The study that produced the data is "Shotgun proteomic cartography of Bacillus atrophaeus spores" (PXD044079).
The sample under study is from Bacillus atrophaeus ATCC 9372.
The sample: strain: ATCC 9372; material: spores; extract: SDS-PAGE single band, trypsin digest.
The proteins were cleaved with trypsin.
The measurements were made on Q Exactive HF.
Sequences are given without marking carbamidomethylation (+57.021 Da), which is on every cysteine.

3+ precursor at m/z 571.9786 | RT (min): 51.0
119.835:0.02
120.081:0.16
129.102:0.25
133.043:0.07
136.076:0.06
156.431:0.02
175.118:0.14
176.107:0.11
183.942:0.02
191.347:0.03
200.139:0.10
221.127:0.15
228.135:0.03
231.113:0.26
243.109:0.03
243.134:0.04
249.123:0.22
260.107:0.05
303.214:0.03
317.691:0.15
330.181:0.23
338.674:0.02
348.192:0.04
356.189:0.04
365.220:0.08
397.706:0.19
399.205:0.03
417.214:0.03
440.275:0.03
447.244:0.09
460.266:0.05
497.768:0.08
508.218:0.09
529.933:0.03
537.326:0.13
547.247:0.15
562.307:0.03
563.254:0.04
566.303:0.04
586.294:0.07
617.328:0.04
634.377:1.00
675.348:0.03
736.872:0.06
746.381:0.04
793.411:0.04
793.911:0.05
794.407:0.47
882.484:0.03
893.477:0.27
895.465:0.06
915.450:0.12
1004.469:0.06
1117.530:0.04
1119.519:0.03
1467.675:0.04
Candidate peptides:
- KLNQLIEEAKGEEGR, highly likely, 90%
Molecular formula: C72H124N22O26
Intensity explained: 11%
Cleavages seen: 8 of 14
Source protein: TepA (BATR1942_06200, A0ABM5LWH2)
Order taken from the database: N3-L5, G11-G14
Peak annotations:
mz,ion
175.118,y1 +R
547.247,y5
675.348,y6 +K
746.381,y7 +A
1004.469,y9 +EE
1117.530,y10 +I
736.872,y13++ +NQL
793.411,y14++ +L
566.303,parent-NH3+++
793.911,y14++ iso1